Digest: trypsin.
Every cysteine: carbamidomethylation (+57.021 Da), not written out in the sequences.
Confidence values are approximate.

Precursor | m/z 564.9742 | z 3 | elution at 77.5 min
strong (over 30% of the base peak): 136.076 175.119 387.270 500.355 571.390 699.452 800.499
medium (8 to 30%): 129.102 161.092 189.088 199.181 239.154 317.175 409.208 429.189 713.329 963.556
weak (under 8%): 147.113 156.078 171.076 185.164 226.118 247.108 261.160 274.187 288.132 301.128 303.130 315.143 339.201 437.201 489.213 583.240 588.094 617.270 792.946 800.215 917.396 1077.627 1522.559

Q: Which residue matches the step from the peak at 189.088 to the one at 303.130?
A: Gap: 114.042 | Match: asparagine (N) | Residue mass: 114.043

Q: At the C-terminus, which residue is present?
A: R = arginine.

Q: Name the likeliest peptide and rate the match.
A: STNWQIYTQALLVR, probability 99%

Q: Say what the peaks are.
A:
  136.08 Y immonium
  161.09 a2
  171.08 b2-H2O
  175.12 y1
  189.09 b2
  274.19 y2
  301.13 internal NW
  303.13 b3
  315.14 internal WQ
  387.27 y3
  429.19 internal NWQ
  489.21 b4
  500.36 y4
  571.39 y5
  617.27 b5
  699.45 y6
  713.33 b6-NH3
  800.50 y7
  963.56 y8

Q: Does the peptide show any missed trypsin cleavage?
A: The peptide contains none.

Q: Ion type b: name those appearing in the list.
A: b2, b3, b4 and b5.

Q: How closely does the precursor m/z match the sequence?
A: The theoretical m/z is 564.9738, which gives an error of +0.7 ppm.